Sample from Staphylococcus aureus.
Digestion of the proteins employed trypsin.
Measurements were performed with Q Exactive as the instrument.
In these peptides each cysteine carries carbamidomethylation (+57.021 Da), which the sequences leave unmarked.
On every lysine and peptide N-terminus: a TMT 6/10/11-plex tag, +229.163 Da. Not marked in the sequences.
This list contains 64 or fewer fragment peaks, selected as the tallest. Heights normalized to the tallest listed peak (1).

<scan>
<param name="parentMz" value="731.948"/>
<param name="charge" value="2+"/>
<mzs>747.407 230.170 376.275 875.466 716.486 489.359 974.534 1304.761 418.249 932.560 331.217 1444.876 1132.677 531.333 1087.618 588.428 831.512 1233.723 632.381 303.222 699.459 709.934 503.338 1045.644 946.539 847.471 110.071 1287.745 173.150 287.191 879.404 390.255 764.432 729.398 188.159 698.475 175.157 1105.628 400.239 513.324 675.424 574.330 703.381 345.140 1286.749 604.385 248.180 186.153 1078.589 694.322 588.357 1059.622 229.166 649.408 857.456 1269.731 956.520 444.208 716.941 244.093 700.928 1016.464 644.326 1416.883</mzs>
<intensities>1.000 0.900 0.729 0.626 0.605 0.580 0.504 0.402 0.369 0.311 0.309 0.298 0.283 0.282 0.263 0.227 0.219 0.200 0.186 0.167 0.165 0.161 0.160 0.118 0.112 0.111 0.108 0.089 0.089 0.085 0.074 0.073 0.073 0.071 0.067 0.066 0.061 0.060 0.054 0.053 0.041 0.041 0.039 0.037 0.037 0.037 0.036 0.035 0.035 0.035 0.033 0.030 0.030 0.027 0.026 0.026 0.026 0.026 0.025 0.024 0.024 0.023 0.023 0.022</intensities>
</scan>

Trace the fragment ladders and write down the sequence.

Since the precursor at m/z 731.948 has charge 2+, its neutral mass is 1461.881 Da.

y series, read from the C-terminus, beginning at water plus a proton (19.018):
y1 376.275: +357.257 = K(+229.16)
y2 489.359: +113.084 = L/I
y3 588.428: +99.069 = V
y4 716.486: +128.058 = Q
y5 831.512: +115.026 = D
y6 932.560: +101.048 = T
y7 1045.644: +113.084 = L/I
y8 1132.677: +87.033 = S
Interval from the last y ion to the full peptide (MH+): 330.21 = T with the terminal +229.16

Starting from a proton (1.007), the b series reads from the N-terminus:
b1 331.217: +330.210 = T with the terminal +229.16
b2 418.249: +87.032 = S
b3 531.333: +113.084 = L/I
b4 632.381: +101.048 = T
b5 747.407: +115.026 = D
b6 875.466: +128.059 = Q
b7 974.534: +99.068 = V
b8 1087.618: +113.084 = L/I
Gap from the last b ion to MH+ - H2O: 357.26 = K(+229.16)

For the matched peptide, TSLTDQVLK, the calculated mass is 1461.881 Da. The mass differences alone cannot distinguish L from I.

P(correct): 99%
Identified fragments:
376.275: y1 +K
489.359: y2 +L
588.428: y3 +V
716.486: y4 +Q
831.512: y5 +D
932.560: y6 +T
1045.644: y7 +L
1132.677: y8 +S
331.217: b1 +T
418.249: b2 +S
531.333: b3 +L
632.381: b4 +T
747.407: b5 +D
875.466: b6 +Q
974.534: b7 +V
1087.618: b8 +L
698.475: y4-H2O
699.459: y4-NH3
400.239: b2-H2O
513.324: b3-H2O
729.398: b5-H2O
857.456: b6-H2O
956.520: b7-H2O
303.222: a1
390.255: a2
503.338: a3
604.385: a4
847.471: a6
946.539: a7
1059.622: a8
244.093: DQ internal
345.140: TDQ internal
444.208: TDQV internal
230.170: cleaved tag